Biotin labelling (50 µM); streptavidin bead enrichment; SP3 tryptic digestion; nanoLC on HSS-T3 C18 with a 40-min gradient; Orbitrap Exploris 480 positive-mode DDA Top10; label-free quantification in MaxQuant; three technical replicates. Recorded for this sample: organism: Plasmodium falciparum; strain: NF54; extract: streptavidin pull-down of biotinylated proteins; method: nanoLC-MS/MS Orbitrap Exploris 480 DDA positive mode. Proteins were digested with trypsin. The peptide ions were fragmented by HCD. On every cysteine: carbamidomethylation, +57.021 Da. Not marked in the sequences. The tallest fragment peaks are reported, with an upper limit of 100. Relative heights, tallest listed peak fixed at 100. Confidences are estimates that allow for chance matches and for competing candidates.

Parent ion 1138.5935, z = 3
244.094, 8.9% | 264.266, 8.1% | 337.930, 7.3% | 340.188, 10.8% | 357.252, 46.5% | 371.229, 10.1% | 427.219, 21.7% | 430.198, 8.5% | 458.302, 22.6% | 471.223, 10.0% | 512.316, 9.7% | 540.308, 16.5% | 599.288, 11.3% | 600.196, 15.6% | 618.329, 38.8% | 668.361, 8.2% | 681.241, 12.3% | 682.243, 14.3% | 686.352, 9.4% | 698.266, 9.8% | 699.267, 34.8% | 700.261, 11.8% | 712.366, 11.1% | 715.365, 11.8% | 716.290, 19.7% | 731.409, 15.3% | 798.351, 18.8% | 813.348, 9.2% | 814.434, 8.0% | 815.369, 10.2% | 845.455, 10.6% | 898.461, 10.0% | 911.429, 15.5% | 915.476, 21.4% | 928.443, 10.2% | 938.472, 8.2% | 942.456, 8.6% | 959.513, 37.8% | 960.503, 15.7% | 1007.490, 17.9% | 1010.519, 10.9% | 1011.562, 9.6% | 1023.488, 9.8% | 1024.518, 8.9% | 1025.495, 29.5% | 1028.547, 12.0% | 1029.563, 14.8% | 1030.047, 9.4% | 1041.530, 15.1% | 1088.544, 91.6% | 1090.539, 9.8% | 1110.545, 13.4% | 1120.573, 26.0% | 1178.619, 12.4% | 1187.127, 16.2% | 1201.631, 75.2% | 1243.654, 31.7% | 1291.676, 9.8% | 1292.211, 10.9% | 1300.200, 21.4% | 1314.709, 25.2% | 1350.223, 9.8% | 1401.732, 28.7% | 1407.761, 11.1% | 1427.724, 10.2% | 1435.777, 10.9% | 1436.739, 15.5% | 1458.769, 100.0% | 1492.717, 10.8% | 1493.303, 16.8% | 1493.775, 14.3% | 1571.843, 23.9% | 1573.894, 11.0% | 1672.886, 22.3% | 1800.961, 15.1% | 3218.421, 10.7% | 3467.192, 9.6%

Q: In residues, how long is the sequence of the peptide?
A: 31 residues long.

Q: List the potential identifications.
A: VSENNGDVILSIDKEQTIGSLIENNICTPIK
Probability correct: 99%

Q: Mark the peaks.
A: y3 357.252, y4 458.302, y5 618.329, y6 731.409, y7 845.455, y8 959.513, y9 1088.544, y10 1201.631, y11 1314.709, y12 1401.732, y13 1458.769, y14 1571.843, y15 1672.886, y16 1800.961, y18^2+ 1029.563, y21^2+ 1187.127, y22^2+ 1243.654, y23^2+ 1300.200, y26^2+ 1435.777, b4 430.198, b7 716.290, b8 815.369, b9 928.443, b10 1041.530, y8-NH3 942.456, y21-NH3^2+ 1178.619, y23-NH3^2+ 1291.676, b7-H2O 698.266, b7-NH3 699.267, b11-H2O 1110.545, int EN 244.094, int IGSL 371.229, int IENN 471.223

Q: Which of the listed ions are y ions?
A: y3, y4, y5, y6, y7, y8, y9, y10, y11, y12, y13, y14, y15, y16, y18, y21, y22, y23 and y26.

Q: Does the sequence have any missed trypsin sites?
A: The number of missed sites is 1: after K14.

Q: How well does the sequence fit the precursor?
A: Error in ppm: +5.6 (calculated m/z 1138.5871).

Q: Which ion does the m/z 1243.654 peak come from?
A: m/z 1243.654 = y22^2+; the last 22 residues (LSIDKEQTIGSLIENNICTPIK), charge 2+.